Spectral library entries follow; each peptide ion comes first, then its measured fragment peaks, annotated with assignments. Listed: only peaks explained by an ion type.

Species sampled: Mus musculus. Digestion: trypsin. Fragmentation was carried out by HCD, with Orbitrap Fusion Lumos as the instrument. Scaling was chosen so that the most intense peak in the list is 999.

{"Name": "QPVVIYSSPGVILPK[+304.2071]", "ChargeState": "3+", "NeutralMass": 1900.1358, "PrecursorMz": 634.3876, "mz": [136.08, 155.08, 197.13, 254.15, 274.69, 296.20, 305.21, 308.16, 325.19, 331.23, 367.23, 406.25, 407.23, 409.28, 424.25, 451.32, 519.33, 520.31, 537.34, 548.37, 572.34, 643.45, 661.46, 682.39, 683.38, 700.40, 769.43, 774.54, 787.43, 856.46, 874.47, 1010.53, 1028.54, 1109.60, 1127.61, 1222.68], "intensity": [27, 55, 11, 46, 310, 22, 60, 13, 16, 10, 17, 28, 121, 15, 22, 266, 31, 128, 42, 999, 15, 11, 90, 18, 50, 33, 25, 19, 20, 92, 50, 64, 115, 60, 45, 14], "annotation": ["imm(Y)", "int(PG)", "int(PV)", "int(PGV)", "y2++", "int(PVV)", "whole tag", "b3-NH3", "b3", "y3++", "int(PGVI)", "b4-H2O", "b4-NH3", "int(PVVI)", "b4", "y1", "b5-H2O", "b5-NH3", "b5", "y2", "int(PVVIY)", "y3-H2O", "y3", "b6-H2O", "b6-NH3", "b6", "b7-H2O", "y4", "b7", "b8-H2O", "b8", "b10-H2O", "b10", "b11-H2O", "b11", "b12-H2O"]}
Confidence: confident

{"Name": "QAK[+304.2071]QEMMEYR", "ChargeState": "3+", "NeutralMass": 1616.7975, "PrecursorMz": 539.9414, "mz": [101.07, 102.06, 104.05, 136.08, 158.09, 172.11, 175.12, 182.09, 183.08, 200.10, 233.10, 235.09, 240.10, 258.11, 261.09, 263.09, 305.21, 307.70, 308.19, 316.71, 321.16, 338.18, 371.73, 392.13, 436.25, 436.74, 449.22, 467.23, 484.70, 501.77, 504.35, 533.94, 561.37, 581.24, 598.27, 615.38, 631.81, 632.41, 690.41, 709.86, 729.31, 743.44, 745.38, 840.34, 858.35, 872.48, 968.40, 969.38, 986.41], "intensity": [226, 91, 122, 73, 122, 260, 329, 191, 181, 154, 35, 44, 58, 75, 112, 42, 822, 118, 199, 143, 185, 860, 112, 70, 105, 73, 57, 282, 90, 64, 100, 236, 113, 45, 654, 607, 60, 223, 44, 310, 999, 182, 125, 152, 588, 120, 61, 225, 388], "annotation": ["a1", "imm(E)", "imm(M)", "imm(Y)", "y1-NH3", "a2", "y1", "b2-H2O", "b2-NH3", "b2", "int(EM-CO)", "int(MM-CO)", "int(QE-H2O)", "int(QE)", "int(EM)", "int(MM)", "whole tag", "b3-H2O++", "b3-NH3++", "b3++", "y2-NH3", "y2", "b4-H2O++", "int(EMM)", "b5-H2O++", "b5-NH3++", "y3-H2O", "y3", "y7-H2O++", "b6-H2O++", "int(AK[+304.2071])", "parent-H2O+++", "int(K[+304.2071]Q)", "y4-NH3", "y4", "b3-NH3", "b8-H2O++", "b3", "int(K[+304.2071]QE)", "y8++", "y5", "b4-NH3", "y9++", "y6-H2O", "y6", "b5-NH3", "y7-H2O", "y7-NH3", "y7"]}
Confidence: confident

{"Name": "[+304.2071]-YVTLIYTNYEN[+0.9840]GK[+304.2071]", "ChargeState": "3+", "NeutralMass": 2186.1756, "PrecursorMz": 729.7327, "mz": [136.08, 198.09, 199.18, 216.10, 227.18, 237.12, 247.11, 249.16, 250.12, 265.12, 277.16, 278.11, 293.11, 305.21, 360.19, 361.15, 367.70, 378.20, 379.16, 407.16, 440.28, 451.32, 468.28, 508.34, 539.35, 542.23, 567.35, 605.36, 606.34, 623.37, 640.40, 650.38, 668.40, 734.40, 752.41, 753.49, 763.47, 781.48, 866.57, 876.55, 894.56, 915.48, 1012.50, 1029.52, 1029.63, 1057.63, 1113.54, 1130.56, 1140.67, 1158.68, 1272.72, 1293.63], "intensity": [503, 10, 13, 74, 11, 36, 60, 25, 59, 102, 25, 39, 38, 79, 34, 42, 12, 11, 63, 19, 45, 160, 175, 420, 17, 27, 182, 46, 24, 567, 15, 269, 516, 112, 299, 93, 177, 999, 50, 10, 641, 100, 22, 38, 17, 81, 22, 25, 30, 22, 15, 13], "annotation": ["imm(Y)", "int(TN-H2O)", "int(LI-CO)", "int(TN)", "int(LI)", "int(YT-CO)", "int(YT-H2O)", "int(IY-CO)", "int(NY-CO)", "int(YT)", "int(IY)", "int(NY)", "int(YE)", "whole tag", "int(IYT-H2O)", "int(YTN-H2O)", "y4-H2O++", "int(IYT)", "int(YTN)", "int(NYE)", "a1", "y1", "b1", "y2", "a2", "int(YTNY)", "b2", "y3-H2O", "y3-NH3", "y3", "a3", "b3-H2O", "b3", "y4-H2O", "y4", "a4", "b4-H2O", "b4", "a5", "b5-H2O", "b5", "y5", "y6-NH3", "y6", "a6", "b6", "y7-NH3", "y7", "b7-H2O", "b7", "b8", "y8"]}
Confidence: confident

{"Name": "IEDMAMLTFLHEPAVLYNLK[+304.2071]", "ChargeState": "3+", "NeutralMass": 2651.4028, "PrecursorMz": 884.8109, "mz": [104.05, 110.07, 136.08, 169.10, 203.09, 215.14, 217.14, 219.08, 239.11, 243.13, 245.08, 245.13, 247.08, 249.10, 249.16, 251.15, 267.11, 268.17, 277.16, 278.11, 305.21, 316.17, 318.11, 328.17, 334.13, 344.20, 346.18, 358.11, 358.16, 362.21, 376.12, 380.19, 381.25, 391.20, 398.22, 435.20, 447.16, 449.15, 451.32, 489.20, 499.27, 527.26, 560.24, 564.40, 661.42, 678.45, 691.28, 824.49, 841.51, 937.57, 954.60, 1053.67, 1204.73, 1221.76, 1302.62, 1350.80, 1431.67, 1599.76], "intensity": [44, 106, 269, 69, 69, 277, 35, 43, 47, 201, 79, 28, 79, 49, 78, 59, 167, 78, 47, 83, 87, 39, 172, 30, 39, 47, 34, 83, 499, 34, 81, 87, 34, 49, 65, 47, 124, 48, 999, 39, 65, 77, 82, 447, 97, 532, 59, 73, 345, 36, 159, 33, 55, 199, 41, 31, 67, 43], "annotation": ["imm(M)", "imm(H)", "imm(Y)", "int(PA)", "int(MA)", "a2", "int(ML-CO)", "int(DM-CO)", "int(HE-CO)", "b2", "int(ED)", "int(ML)", "int(DM)", "int(HE-H2O)", "int(LY-CO)", "int(LH)", "int(HE)", "int(PAV)", "int(LY)", "int(YN)", "whole tag", "int(AML)", "int(DMA)", "int(MLT-H2O)", "int(MAM)", "int(LTF-H2O)", "int(MLT)", "int(EDM-H2O)", "b3", "int(LTF)", "int(EDM)", "int(LHE)", "int(PAVL)", "int(LYN)", "int(FLH)", "int(HEPA)", "int(EDMA)", "int(DMAM)", "y1", "b4", "int(TFLH)", "int(FLHE)", "b5", "y2", "y3-NH3", "y3", "b6", "y4-NH3", "y4", "y5-NH3", "y5", "y6", "y8-NH3", "y8", "b11", "y9", "b12", "b14"]}
Confidence: confident

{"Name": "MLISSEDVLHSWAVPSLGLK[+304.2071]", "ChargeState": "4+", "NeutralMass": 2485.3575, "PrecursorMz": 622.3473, "mz": [104.05, 110.07, 143.12, 157.10, 159.09, 167.08, 171.11, 173.13, 185.09, 201.12, 217.14, 245.13, 266.15, 274.12, 280.17, 282.71, 284.16, 298.18, 305.21, 355.20, 358.22, 445.25, 451.32, 459.80, 482.22, 564.40, 603.41, 726.35, 734.51, 735.36, 821.54, 918.60, 1125.56, 1380.66, 1398.68, 1469.71, 1568.78], "intensity": [54, 23, 128, 70, 34, 118, 43, 21, 126, 42, 429, 318, 21, 15, 59, 47, 14, 32, 50, 67, 53, 19, 999, 52, 30, 162, 15, 16, 51, 14, 58, 53, 38, 19, 24, 86, 83], "annotation": ["imm(M)", "imm(H)", "int(AV-CO)", "int(PS-CO)", "imm(W)", "int(PS-H2O)", "int(AV)", "int(IS-CO)", "int(PS)", "int(IS)", "a2", "b2", "int(VPS-H2O)", "int(SW)", "int(PSL-H2O)", "y2++", "int(VPS)", "int(PSL)", "whole tag", "int(AVPS)", "b3", "b4", "y1", "y6++", "int(HSWA)", "y2", "y3-H2O", "b13-H2O++", "y4", "b13++", "y5", "y6", "b10", "b12-H2O", "b12", "b13", "b14"]}
Confidence: confident